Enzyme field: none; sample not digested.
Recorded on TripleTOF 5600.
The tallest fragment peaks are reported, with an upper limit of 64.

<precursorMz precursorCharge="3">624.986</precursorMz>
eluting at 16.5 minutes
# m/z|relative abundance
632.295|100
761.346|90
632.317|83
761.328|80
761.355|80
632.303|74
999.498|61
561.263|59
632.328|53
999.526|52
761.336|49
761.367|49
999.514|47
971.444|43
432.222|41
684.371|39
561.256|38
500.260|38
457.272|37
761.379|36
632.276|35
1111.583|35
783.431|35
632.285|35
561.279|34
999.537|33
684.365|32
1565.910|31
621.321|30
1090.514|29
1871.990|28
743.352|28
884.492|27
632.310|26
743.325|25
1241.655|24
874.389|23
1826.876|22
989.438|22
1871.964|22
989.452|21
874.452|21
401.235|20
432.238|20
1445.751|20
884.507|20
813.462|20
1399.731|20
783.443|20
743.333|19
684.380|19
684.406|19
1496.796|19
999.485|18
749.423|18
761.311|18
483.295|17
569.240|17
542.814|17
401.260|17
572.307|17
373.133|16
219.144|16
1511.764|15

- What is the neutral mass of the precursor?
  The value is 1871.936 Da, the product of (m/z − 1.00728) and 3.

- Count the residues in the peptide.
  Length: 16 residues.

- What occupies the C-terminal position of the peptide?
  That is glutamine (Q).

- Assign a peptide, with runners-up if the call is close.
  ADLQKQVTDLEAEREQ
Probability: 0.99
Close rivals: none

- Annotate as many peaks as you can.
  y3 432.222, int(KQVT) 457.272, b9²⁺ 500.260, y4 561.263, b11²⁺ 621.321, y5 632.303, b6 684.365, y6-H2O 743.333, y6 761.346, b7 783.431, y7 874.452, b8 884.492, y8-H2O 971.444, y8 989.452, b9 999.514, y9 1090.514, b11 1241.655, y12 1445.751

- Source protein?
  TNFAIP3-interacting protein 1 (TNIP1, Q15025), residues 343 to 358.

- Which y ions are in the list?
  y3, y4, y5, y6, y7, y8, y9 and y12.

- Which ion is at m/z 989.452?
  mz=989.452; ion=y8; description=the last 8 residues (DLEAEREQ), charge 1+